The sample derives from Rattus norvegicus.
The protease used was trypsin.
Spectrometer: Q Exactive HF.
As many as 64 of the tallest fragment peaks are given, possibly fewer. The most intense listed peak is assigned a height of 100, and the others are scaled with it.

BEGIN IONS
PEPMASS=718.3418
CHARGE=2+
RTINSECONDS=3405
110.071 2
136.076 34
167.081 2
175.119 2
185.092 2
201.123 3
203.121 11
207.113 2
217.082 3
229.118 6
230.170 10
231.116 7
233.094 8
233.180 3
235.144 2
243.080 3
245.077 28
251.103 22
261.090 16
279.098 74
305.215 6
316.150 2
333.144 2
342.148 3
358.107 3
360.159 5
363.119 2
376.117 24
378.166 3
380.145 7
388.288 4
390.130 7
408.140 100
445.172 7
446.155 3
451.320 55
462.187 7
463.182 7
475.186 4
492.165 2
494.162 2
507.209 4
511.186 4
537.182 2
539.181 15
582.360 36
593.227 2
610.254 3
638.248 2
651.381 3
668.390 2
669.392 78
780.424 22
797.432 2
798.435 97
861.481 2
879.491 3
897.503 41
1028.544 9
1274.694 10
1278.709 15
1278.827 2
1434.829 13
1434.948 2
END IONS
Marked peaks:
451.320 y1
582.360 y2
669.392 y3
798.435 y4
897.503 y5
1028.544 y6
279.098 b2
408.140 b3
539.181 b4
638.248 b5
651.381 y3-H2O
780.424 y4-H2O
879.491 y5-H2O
261.090 b2-H2O
390.130 b3-H2O
251.103 a2
380.145 a3
511.186 a4
610.254 a5
201.123 int VE-CO
203.121 int MV-CO
217.082 int ES
229.118 int VE
231.116 int MV
245.077 int DE
316.150 int VES
342.148 int EMV-H2O
358.107 int DEM-H2O
360.159 int EMV
376.117 int DEM
475.186 int DEMV
136.076 Y immonium
305.215 cleaved tag
Proposed sequence: YDEMVESMK(+304.21)
P(correct): 99%
Next best: nothing close
Theoretical neutral mass: 1434.6695 Da | Precursor mass error: -0.3 ppm | Backbone bonds with an ion: 7 of 8 | From protein: 14-3-3 protein epsilon (Ywhae, P62260) | Protein positions: 20-28 | Species: Rattus norvegicus | Observed mass: 1434.669 Da